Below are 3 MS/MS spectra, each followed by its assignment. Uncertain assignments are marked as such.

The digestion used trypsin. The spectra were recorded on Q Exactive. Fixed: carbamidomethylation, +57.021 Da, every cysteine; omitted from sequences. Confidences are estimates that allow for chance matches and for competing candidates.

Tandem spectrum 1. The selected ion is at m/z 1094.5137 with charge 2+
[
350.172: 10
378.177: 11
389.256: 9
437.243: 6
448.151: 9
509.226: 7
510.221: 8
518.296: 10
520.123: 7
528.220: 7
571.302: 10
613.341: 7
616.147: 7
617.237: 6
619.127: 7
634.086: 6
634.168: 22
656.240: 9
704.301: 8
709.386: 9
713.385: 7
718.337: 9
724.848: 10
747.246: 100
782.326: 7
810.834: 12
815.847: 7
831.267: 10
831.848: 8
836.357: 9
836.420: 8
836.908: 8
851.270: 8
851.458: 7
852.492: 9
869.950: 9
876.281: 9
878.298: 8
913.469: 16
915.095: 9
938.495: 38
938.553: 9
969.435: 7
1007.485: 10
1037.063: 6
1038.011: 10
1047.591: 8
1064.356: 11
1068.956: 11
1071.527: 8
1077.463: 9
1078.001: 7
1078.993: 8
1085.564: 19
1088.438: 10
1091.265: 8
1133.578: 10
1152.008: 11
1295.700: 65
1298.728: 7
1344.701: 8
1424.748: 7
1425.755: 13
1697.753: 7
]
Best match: CCESNLEPLFSGYIETLR, 0.90
What each peak is: b6-NH3 at 747.246, y11 at 1295.700, y8 at 938.495, b5-NH3 at 634.168, y9 at 1085.564, y4 at 518.296, y15²⁺ at 869.950, b7-NH3 at 876.281, y3 at 389.256, y7 at 851.458, y12 at 1424.748

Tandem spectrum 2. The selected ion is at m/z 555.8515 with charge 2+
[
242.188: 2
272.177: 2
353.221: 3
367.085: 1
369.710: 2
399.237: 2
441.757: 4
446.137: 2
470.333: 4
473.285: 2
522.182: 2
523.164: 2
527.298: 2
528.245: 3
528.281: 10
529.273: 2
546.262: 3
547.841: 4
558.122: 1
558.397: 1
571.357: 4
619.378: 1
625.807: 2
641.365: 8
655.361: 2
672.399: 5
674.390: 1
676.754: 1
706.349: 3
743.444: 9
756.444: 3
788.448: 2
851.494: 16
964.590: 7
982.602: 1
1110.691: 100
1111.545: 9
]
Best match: RLEEIPLIK, 0.90
What each peak is: parent at 1110.691, b7 at 851.494, b4 at 528.281, b5 at 641.365, b8 at 964.590, y4 at 470.333, y2-H2O at 242.188, b3 at 399.237, b6²⁺ at 369.710

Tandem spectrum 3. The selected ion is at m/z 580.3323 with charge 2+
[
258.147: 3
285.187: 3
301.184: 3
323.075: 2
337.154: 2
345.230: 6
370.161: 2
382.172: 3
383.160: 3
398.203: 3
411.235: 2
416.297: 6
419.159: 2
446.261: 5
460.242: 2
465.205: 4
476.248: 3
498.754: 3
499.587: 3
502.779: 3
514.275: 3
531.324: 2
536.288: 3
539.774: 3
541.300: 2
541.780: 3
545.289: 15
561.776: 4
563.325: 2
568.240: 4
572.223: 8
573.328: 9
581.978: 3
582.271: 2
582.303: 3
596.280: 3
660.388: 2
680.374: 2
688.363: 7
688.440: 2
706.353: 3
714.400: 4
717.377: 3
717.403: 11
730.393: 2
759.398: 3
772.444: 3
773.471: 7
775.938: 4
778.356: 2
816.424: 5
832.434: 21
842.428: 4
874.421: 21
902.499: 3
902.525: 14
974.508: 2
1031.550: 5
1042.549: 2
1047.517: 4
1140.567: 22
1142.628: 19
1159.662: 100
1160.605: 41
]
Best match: KEELTLEGIK, 0.75 or none of these, 0.25
What each peak is: y8 at 902.525, y7 at 773.471, y4 at 446.261, y9 at 1031.550, b6 at 714.400, b2 at 258.147, y6 at 660.388, b3-NH3 at 370.161